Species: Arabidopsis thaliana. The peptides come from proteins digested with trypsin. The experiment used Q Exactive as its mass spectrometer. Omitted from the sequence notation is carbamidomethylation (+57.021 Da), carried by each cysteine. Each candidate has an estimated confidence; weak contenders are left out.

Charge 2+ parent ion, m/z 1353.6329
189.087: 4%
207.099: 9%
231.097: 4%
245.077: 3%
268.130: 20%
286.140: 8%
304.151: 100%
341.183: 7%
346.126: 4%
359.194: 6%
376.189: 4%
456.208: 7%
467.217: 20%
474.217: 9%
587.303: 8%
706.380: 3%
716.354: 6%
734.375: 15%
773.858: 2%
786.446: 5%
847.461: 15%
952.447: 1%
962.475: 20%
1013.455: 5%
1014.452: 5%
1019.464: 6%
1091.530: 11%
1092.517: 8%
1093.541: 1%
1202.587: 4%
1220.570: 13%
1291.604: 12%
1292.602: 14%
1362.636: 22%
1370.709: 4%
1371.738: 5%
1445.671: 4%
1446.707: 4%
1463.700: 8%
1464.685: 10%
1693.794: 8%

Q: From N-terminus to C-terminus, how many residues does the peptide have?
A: 25 residues in total.

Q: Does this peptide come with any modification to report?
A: No, none to report.

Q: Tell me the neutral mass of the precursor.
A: The value is 2705.251 Da, the product of (m/z − 1.00728) and 2.

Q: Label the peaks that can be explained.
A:
ion	m/z
y2-H2O	189.09
y2	207.10
int TE	231.10
int ED	245.08
y3-H2O	286.14
y3	304.15
b3-H2O	341.18
int TED	346.13
b3	359.19
int DLF	376.19
b4-H2O	456.21
y4	467.22
b4	474.22
b5	587.30
a6	706.38
b6-H2O	716.35
b6	734.38
b7	847.46
b8	962.48
b9	1091.53
b10	1220.57
b11	1291.60
b11+i	1292.60
b12	1362.64
b13-H2O	1445.67
b13	1463.70
b15	1693.79

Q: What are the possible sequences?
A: KTEDLFLDEEAATTETSGLTSYPST
Estimated confidence: confident, 99%
Alternative assignments: n/a

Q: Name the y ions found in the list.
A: y2, y3 and y4.

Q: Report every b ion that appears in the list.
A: b3, b4, b5, b6, b7, b8, b9, b10, b11, b12, b13 and b15.